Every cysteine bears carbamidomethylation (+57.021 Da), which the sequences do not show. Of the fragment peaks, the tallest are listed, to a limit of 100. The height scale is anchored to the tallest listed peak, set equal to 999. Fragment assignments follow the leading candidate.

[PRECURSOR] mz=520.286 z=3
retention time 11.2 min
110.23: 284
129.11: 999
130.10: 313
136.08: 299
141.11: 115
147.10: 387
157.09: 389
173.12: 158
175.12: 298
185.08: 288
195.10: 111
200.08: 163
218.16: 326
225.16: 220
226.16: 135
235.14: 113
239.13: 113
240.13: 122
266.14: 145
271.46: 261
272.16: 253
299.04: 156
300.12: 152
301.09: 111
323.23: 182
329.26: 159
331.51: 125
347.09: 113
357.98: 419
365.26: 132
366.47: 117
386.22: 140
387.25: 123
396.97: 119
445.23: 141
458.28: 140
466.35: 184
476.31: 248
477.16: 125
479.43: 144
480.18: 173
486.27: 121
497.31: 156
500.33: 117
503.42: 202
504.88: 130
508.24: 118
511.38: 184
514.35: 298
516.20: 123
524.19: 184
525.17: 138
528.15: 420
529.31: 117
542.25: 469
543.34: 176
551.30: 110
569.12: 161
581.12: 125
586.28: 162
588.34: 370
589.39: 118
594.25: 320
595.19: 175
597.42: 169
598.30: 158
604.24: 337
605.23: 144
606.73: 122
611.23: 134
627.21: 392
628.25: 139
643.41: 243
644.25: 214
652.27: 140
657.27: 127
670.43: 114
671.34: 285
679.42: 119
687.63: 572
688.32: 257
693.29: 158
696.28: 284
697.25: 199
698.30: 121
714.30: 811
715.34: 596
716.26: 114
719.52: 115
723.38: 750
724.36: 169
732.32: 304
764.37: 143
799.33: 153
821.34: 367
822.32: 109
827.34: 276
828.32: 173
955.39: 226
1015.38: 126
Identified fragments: 147.10 y1 +K; 218.16 y2 +A; 347.09 y3 +E; 476.31 y4 +E; 604.24 y5 +K; 732.32 y6 +Q; 516.20 y9++ +VSI; 723.38 y12++ +REE; 528.15 b4; 627.21 b5 +V; 714.30 b6 +S; 357.98 b6++; 827.34 b7 +I; 955.39 b8 +Q; 542.25 b9++ +K; 606.73 b10++ +E; 671.34 b11++ +E; 129.11 y1-H2O; 200.08 y2-H2O or b3++; 529.31 b4 iso1; 605.23 y5 iso1; 628.25 b5 iso1; 828.32 b7 iso1
Candidates, best first:
1. IREEVSIQKEEAK [99%]
Chemical formula: C66H115N19O24
Calculated mass: 1557.8362 Da
Intensity explained: 35%
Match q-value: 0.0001
Order not shown by the fragments: R2-E4

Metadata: Organisms in this study: Drosophila melanogaster and Homo sapiens. Experimental condition: strain: S2. The protease used was trypsin. For these measurements the instrument was Orbitrap Fusion. The fragment scans are low resolution (about ±0.5 m/z).